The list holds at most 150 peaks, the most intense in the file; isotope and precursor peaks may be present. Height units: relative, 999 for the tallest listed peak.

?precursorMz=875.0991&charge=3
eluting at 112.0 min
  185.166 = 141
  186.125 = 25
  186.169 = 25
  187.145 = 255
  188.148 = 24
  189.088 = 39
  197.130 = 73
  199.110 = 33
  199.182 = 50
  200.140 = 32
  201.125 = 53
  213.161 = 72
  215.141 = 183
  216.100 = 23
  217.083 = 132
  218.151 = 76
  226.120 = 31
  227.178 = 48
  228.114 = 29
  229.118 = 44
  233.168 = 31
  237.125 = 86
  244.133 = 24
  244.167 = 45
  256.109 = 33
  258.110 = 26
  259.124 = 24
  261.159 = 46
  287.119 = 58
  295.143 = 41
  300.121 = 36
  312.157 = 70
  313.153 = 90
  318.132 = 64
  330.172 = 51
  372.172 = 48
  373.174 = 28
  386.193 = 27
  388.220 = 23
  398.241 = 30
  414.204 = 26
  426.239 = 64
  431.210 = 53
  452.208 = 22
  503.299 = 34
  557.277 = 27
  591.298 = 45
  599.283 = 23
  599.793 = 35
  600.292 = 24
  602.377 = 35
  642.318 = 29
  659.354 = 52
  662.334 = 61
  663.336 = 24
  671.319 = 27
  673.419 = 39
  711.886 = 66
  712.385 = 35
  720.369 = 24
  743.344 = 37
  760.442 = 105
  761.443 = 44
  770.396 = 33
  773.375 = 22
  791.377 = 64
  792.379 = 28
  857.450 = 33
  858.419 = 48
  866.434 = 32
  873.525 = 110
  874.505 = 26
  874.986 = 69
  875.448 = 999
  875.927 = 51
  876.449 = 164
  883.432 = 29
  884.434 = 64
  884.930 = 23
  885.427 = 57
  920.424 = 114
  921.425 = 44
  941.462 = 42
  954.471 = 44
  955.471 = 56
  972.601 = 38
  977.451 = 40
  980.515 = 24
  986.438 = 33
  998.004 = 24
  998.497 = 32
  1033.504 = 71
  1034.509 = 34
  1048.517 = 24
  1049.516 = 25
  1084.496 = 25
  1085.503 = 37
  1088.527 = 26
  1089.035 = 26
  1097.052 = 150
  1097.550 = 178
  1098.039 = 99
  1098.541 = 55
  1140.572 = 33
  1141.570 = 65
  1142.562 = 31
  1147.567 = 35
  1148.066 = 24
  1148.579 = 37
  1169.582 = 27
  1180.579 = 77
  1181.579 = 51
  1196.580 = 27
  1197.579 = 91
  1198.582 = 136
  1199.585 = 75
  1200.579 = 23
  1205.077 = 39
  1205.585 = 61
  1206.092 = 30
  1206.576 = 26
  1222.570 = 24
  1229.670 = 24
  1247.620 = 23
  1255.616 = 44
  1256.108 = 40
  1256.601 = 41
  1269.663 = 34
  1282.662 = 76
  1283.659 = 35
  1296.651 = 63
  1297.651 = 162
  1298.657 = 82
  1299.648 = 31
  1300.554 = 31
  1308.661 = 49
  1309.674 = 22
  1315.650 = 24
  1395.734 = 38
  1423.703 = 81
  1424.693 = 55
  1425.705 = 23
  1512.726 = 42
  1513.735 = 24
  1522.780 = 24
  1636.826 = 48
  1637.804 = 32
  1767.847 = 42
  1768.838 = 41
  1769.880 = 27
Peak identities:
mz,ion
187.145,a2
188.148,a2 isotope
197.130,b2-H2O
200.140,y2-H2O
201.125,y2-NH3
215.141,b2
218.151,y2
295.143,internal-PTN-H2O
300.121,internal-TDT-H2O
312.157,b3-H2O
313.153,internal-PTN
318.132,internal-TDT
330.172,b3
414.204,internal-TPTN
426.239,internal-PTNI
431.210,b4
452.208,y8-NH3++
557.277,internal-PTNIM
591.298,y5
662.334,y6
663.336,y6 isotope
671.319,internal-PTNIMN
773.375,y7-H2O
791.377,y7
792.379,y7 isotope
884.434,y15++
884.930,y15++ isotope
920.424,y8
921.425,y8 isotope
998.004,y17++
998.497,y17++ isotope
1033.504,y9
1034.509,y9 isotope
1048.517,y18++
1084.496,b10-NH3
1088.527,y19-NH3++
1089.035,y19-NH3++ isotope
1097.052,y19++
1097.550,y19++ isotope
1147.567,y20++
1148.066,y20++ isotope
1180.579,y10
1181.579,y10 isotope
1196.580,y21-NH3++
1205.077,y21++
1205.585,y21++ isotope
1206.092,y21++ 2nd isotope
1255.616,y22++
1256.108,y22++ isotope
1256.601,y22++ 2nd isotope
1308.661,y11
1309.674,y11 isotope
1315.650,b12
1423.703,y12
1522.780,y13
1636.826,y14
1767.847,y15
1768.838,y15 isotope
Leading candidate: ITDTPTNIMNVDKFIEEAC[Carbamidomethyl]NVAK 0.99
Modifications: carbamidomethylation on C19
Chemical formula: C112H183N29O39S2
Calculated monoisotopic mass: 2622.2669 Da
Mass error: +3.2 ppm
Intensity explained: 37%
Backbone bonds with an ion: 18 of 22
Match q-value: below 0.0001
Order taken from the database: N7-I8, C19-V21, A22-K23
Likely co-fragmented peptide: ILVVEDHYQAGGIGEAVLSAVSLQR/3 at m/z 875.48, with b2 227.178, y4 503.299, y7 760.442, y8 873.525, b12 1282.662, b13 1395.734

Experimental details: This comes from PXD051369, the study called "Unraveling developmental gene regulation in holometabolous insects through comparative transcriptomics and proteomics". Sample source (organism): Bombyx mori. Conditions of this sample: material: whole animal; time: egg, freshly laid (white); stage: egg. Proteolytic enzyme: trypsin. Run on Orbitrap Exploris 480, fragmented with HCD.